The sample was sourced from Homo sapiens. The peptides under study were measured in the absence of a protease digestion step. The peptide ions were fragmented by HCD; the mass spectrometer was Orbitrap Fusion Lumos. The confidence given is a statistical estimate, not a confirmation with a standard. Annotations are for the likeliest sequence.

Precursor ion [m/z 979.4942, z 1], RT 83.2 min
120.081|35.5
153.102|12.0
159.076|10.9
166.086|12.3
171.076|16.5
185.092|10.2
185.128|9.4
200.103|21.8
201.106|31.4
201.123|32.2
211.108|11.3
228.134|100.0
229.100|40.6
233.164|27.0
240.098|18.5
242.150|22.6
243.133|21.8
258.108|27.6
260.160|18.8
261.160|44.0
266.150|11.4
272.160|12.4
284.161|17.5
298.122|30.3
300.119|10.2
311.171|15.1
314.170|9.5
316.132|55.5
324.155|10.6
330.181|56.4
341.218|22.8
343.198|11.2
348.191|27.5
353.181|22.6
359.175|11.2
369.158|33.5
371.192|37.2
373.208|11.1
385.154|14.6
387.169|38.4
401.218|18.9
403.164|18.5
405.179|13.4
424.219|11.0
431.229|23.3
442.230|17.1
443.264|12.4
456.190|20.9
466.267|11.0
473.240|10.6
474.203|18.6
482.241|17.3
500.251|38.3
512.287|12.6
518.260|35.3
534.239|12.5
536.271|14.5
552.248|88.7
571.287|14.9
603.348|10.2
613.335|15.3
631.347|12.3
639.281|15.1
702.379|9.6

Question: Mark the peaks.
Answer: {"y1": 166.09, "y3": 324.16, "y5": 552.25, "y6": 639.28, "b2": 228.13, "b3": 341.22, "y5-H2O": 534.24, "SPM-H2O internal": 298.12, "SPM internal": 316.13, "PMSA internal": 387.17, "SPMS internal": 403.16, "imm. F": 120.08}

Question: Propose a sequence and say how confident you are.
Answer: VQISPMSAF, 0.99

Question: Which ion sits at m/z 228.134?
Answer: m/z 228.134, ion b2, the first 2 residues (VQ), charge 1+.

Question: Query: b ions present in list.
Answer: b2 and b3.

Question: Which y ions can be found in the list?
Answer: y1, y3, y5 and y6.

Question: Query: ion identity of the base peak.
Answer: The ion at m/z 228.134 is b2, corresponding to the first 2 residues (VQ), charge 1+.